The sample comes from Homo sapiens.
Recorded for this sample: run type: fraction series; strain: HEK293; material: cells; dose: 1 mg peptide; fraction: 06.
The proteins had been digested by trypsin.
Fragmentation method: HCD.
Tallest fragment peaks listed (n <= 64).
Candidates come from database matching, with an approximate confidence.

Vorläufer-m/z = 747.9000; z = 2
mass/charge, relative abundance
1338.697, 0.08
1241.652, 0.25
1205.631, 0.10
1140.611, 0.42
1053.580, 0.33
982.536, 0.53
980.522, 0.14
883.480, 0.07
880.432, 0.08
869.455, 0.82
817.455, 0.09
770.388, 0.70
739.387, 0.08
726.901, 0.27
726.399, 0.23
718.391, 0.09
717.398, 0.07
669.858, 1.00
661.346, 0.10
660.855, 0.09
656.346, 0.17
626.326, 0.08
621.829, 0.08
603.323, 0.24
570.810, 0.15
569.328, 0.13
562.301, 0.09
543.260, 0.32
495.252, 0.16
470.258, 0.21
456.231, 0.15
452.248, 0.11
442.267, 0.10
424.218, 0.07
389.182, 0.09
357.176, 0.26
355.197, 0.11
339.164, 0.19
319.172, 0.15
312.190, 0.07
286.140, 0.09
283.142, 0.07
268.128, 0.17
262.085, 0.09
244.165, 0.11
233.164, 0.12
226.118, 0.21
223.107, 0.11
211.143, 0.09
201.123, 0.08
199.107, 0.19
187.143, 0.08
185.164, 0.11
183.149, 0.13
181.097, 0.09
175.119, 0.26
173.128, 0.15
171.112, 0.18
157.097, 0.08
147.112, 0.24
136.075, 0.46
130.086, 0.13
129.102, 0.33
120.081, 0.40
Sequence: (carb)-LPTSALVNLSHGSR (confidence 99%)
Modifications: carbamylation on the N-terminus
Share of listed intensity explained: 64%
Bond coverage: 12 of 13
Protein's organism: Homo sapiens
Measured neutral mass: 1493.785 Da
Fragment ions: a1 129.102, b1 157.097, int PT-28 171.112, int LS-28 173.128, y1 175.119, int PT-18 181.097, int PT 199.107, int LS 201.123, int PTS-18 268.128, int PTS 286.140, y3 319.172, b3 355.197, int PTSA 357.176, b4-18 424.218, y4 456.231, int PTSAL 470.258, b5-18 495.252, y5 543.260, y11-17^2 562.301, int PTSALV 569.328, y11^2 570.810, y6 656.346, b13^2 660.855, y13-17^2 661.346, y13^2 669.858, p-17^2 739.387, y7 770.388, y8 869.455, y9 982.536, y10 1053.580, y11 1140.611, y12 1241.652, y13 1338.697